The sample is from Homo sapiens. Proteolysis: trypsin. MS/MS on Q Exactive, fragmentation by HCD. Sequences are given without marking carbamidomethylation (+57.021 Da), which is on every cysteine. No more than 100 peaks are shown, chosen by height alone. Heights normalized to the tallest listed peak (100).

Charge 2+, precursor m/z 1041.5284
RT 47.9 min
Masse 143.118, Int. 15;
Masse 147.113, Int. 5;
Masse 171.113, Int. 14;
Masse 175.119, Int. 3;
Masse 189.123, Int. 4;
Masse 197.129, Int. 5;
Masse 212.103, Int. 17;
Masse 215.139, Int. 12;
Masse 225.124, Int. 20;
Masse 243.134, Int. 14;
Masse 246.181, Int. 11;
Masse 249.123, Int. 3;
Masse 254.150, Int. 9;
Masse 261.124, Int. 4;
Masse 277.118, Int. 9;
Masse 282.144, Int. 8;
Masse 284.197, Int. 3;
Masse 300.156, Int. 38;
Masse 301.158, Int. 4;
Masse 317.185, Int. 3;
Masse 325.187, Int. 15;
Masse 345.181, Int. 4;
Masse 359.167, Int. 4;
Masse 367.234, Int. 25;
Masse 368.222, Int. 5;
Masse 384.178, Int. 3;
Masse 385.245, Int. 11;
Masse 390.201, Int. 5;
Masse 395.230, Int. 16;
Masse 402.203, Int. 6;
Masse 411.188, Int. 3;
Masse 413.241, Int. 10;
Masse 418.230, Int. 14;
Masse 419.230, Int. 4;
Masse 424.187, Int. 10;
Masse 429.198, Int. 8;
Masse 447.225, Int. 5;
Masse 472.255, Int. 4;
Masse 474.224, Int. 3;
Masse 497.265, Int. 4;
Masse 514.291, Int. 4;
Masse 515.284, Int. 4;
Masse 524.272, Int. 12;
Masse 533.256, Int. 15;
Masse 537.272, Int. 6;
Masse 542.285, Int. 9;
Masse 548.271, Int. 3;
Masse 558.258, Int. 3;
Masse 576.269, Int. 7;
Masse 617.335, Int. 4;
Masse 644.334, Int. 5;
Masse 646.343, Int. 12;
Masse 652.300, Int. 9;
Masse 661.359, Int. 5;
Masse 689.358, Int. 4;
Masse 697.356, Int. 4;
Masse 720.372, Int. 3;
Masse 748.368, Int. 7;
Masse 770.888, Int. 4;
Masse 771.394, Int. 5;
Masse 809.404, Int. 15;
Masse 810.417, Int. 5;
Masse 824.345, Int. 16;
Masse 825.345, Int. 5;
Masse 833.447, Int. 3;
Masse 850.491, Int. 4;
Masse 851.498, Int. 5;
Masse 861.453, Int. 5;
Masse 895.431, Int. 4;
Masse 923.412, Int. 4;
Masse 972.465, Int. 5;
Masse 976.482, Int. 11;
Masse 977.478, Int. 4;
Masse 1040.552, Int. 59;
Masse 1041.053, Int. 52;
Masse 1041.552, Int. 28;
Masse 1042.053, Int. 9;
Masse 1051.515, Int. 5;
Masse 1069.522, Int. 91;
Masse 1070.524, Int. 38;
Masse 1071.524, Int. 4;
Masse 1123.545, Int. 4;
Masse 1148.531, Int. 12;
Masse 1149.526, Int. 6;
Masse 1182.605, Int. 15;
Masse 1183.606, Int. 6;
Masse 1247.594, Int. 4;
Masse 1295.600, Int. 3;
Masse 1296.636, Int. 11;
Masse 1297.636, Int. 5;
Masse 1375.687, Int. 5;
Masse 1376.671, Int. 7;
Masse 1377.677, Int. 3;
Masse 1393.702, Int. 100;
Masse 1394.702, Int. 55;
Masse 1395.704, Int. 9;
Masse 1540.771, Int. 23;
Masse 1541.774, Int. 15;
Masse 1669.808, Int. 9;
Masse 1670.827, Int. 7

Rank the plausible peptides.
  ELGLEFPNLPYYIDGDVK (confidence 0.99)

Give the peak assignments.
147.113: y1, 246.181: y2, 418.230: y4, 533.256: y5, 646.343: y6, 809.404: y7, 972.465: y8, 1069.522: y9, 1182.605: y10, 1393.702: y12, 697.356: y12++, 1540.771: y13, 770.888: y13++, 1669.808: y14, 243.134: b2, 300.156: b3, 413.241: b4, 542.285: b5, 1051.515: y9-H2O, 1375.687: y12-H2O, 1376.671: y12-NH3, 225.124: b2-H2O, 282.144: b3-H2O, 395.230: b4-H2O, 524.272: b5-H2O, 215.139: a2, 385.245: a4, 514.291: a5, 143.118: internal LG-CO, 171.113: internal LG, 212.103: internal PN, 249.123: internal EF-CO, 261.124: internal PY, 277.118: internal EF, 284.197: internal LGL, 325.187: internal PNL, 390.201: internal LEF, 424.187: internal PYY, 447.225: internal GLEF, 472.255: internal FPNL, 537.272: internal LPYY, 652.300: internal PYYID, 748.368: internal PNLPYY, 301.158: b3 isotope, 419.230: y4 isotope, 771.394: y13++ isotope, 1070.524: y9 isotope, 1071.524: y9 2nd isotope, 1183.606: y10 isotope, 1377.677: y12-NH3 isotope, 1394.702: y12 isotope, 1395.704: y12 2nd isotope, 1541.774: y13 isotope

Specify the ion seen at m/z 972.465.
That peak, m/z 972.465, is y8: the last 8 residues (YYIDGDVK), charge 1+.